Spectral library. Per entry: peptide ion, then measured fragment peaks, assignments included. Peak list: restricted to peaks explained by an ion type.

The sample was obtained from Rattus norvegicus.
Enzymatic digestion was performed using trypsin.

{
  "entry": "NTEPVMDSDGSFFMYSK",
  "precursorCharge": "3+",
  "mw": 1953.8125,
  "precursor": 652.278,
  "mz_values": [120.0809, 216.0979, 234.1447, 169.1335, 104.0532, 129.1023, 197.1285, 397.2080, 136.0757, 147.1127, 528.2484, 443.1957, 102.0554, 675.3167, 199.0712, 198.0873, 130.0863, 327.1299, 188.1029, 295.1437, 267.1488, 203.0663, 247.0743, 207.1128, 279.1161, 251.1209, 185.0558, 216.1340, 345.1402, 822.3849, 175.0713, 227.1026, 541.2618, 145.0607, 251.1022, 328.1674, 382.1755, 424.1835, 235.1082, 966.4382, 523.2510, 209.0921, 223.1076],
  "intensity_values": [999, 328, 322, 309, 289, 250, 227, 224, 202, 175, 169, 141, 141, 135, 131, 127, 126, 111, 106, 90, 86, 80, 80, 79, 77, 72, 70, 69, 64, 63, 60, 51, 44, 39, 38, 37, 37, 36, 35, 35, 35, 34, 33],
  "assignment": ["imm. F", "b2", "y2", "internal-PV-CO", "imm. M", "y1-H2O", "internal-PV", "y3", "imm. Y", "y1", "y4", "internal-PVMD", "imm. E", "y5", "b2-NH3", "b2-H2O", "y1-NH3", "b3-H2O", "a2", "internal-FF", "internal-FF-CO", "internal-DS", "internal-MD", "internal-SF-CO", "internal-FM", "internal-FM-CO", "internal-DS-H2O", "y2-H2O", "b3", "y6", "internal-DS-CO", "internal-EP", "b5", "internal-GS", "internal-YS", "internal-PVM", "internal-SFF", "b4-H2O", "internal-SF", "y8", "b5-H2O", "internal-EP-H2O", "internal-YS-CO"]
}
Assignment confidence: near certain

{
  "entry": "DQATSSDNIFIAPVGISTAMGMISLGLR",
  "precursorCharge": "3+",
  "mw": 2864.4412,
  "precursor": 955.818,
  "mz_values": [244.0926, 846.4860, 254.1497, 120.0810, 977.5256, 169.1335, 1236.6418, 1048.5612, 175.1190, 545.3398, 1149.6113, 197.1283, 315.1300, 932.3940, 367.2335, 1406.7501, 1602.8724, 345.2243, 658.4235, 789.4647, 325.1867, 458.3087, 169.0971, 416.1767, 233.1643, 143.1178, 819.3076, 173.0921, 171.1124, 258.1445, 1079.4602, 288.2026, 141.1022, 158.0922, 104.0532, 1263.5787, 227.0662, 201.1234, 485.2001, 328.1977, 398.1656, 1349.7181, 226.0823, 228.1343, 261.1595],
  "intensity_values": [999, 975, 917, 815, 738, 737, 677, 559, 544, 474, 393, 391, 344, 326, 292, 291, 280, 278, 261, 243, 232, 210, 196, 155, 151, 148, 139, 133, 128, 126, 117, 117, 115, 115, 113, 112, 111, 102, 102, 102, 102, 98, 94, 91, 88],
  "assignment": ["b2", "y8", "internal-PVG", "imm. F", "y9", "internal-PV-CO", "y12", "y10", "y1", "y5", "y11", "internal-PV", "b3", "b9", "internal-PVGI", "y14", "y16", "y3", "y6", "y7", "internal-APVG", "y4", "internal-AP", "b4", "internal-IF-CO", "internal-GI-CO", "b8", "internal-AT", "internal-GI", "internal-GIS", "b10", "y2", "internal-AP-CO", "y1-NH3", "imm. M", "b12", "b2-NH3", "internal-IS", "b5-H2O", "y3-NH3", "b4-H2O", "y13", "b2-H2O", "internal-NI", "internal-IF"]
}
Assignment confidence: near certain

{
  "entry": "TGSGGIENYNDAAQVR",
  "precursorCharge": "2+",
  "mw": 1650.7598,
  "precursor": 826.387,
  "mz_values": [544.3203, 1179.5387, 1050.4957, 773.3895, 175.1190, 342.1409, 936.4532, 159.0765, 445.2407, 473.2831, 659.3469, 360.1513, 274.1873, 402.2461, 143.1179, 1033.4701, 1162.5198, 455.2242, 136.0757, 202.0824, 1161.5297, 158.0924, 145.0608, 259.1039, 131.0817, 228.0979, 184.0718, 1292.6254, 1349.6445, 285.1192, 756.3655, 246.1087, 228.1338, 257.1609, 200.1396, 171.1127, 215.1386, 244.0929, 278.1135, 301.1141, 1406.6608, 584.2667, 473.2346, 258.1080, 243.1338, 385.2188],
  "intensity_values": [999, 935, 793, 673, 590, 582, 541, 337, 290, 273, 265, 215, 211, 208, 205, 184, 175, 175, 163, 158, 157, 149, 145, 127, 117, 116, 114, 114, 108, 103, 93, 93, 90, 87, 87, 85, 80, 80, 73, 72, 72, 71, 69, 64, 63, 61],
  "assignment": ["y5", "y10", "y9", "y7", "y1", "b5-H2O", "y8", "b2", "a6", "y4", "y6", "b5", "y2", "y3", "internal-GI-CO", "y9-NH3", "y10-NH3", "b6-H2O", "imm. Y", "internal-GSG", "y10-H2O", "y1-NH3", "internal-GS", "internal-GSGG", "a2", "b3-H2O", "internal-GSG-H2O", "y11", "y12", "b4-H2O", "y7-NH3", "b3", "internal-QV", "y2-NH3", "internal-QV-CO", "internal-GI", "internal-IE-CO", "internal-EN", "internal-NY", "internal-NDA", "y13", "b7-H2O", "b6", "internal-DAA", "internal-IE", "y3-NH3"]
}
Assignment confidence: near certain

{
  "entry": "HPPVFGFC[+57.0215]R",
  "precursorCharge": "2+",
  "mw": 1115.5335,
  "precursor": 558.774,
  "mz_values": [110.0716, 235.1189, 882.4283, 686.3075, 169.1335, 120.0810, 175.1190, 314.1611, 785.3755, 197.1285, 979.4818, 549.7689, 490.2446, 539.2395, 158.0924, 441.7181, 318.1231, 133.0431, 112.0872, 294.1809, 669.2814, 207.1242, 217.1084, 401.2178, 167.1180, 865.4022, 195.1130],
  "intensity_values": [999, 562, 542, 355, 336, 314, 311, 274, 223, 184, 137, 132, 121, 115, 106, 98, 96, 92, 62, 45, 41, 40, 36, 35, 35, 35, 32],
  "assignment": ["imm. H", "b2", "y7", "y5", "internal-PV-CO", "imm. F", "y1", "b3-H2O", "y6", "internal-PV", "y8", "precursor-H2O^2+", "y8^2+", "y4", "y1-NH3", "y7^2+", "y2-NH3", "imm. C(cam)", "imm. R-NH3", "internal-PPV", "y5-NH3", "a2", "b2-H2O", "internal-PVFG", "internal-PP-CO", "y7-NH3", "internal-PP"]
}
Assignment confidence: near certain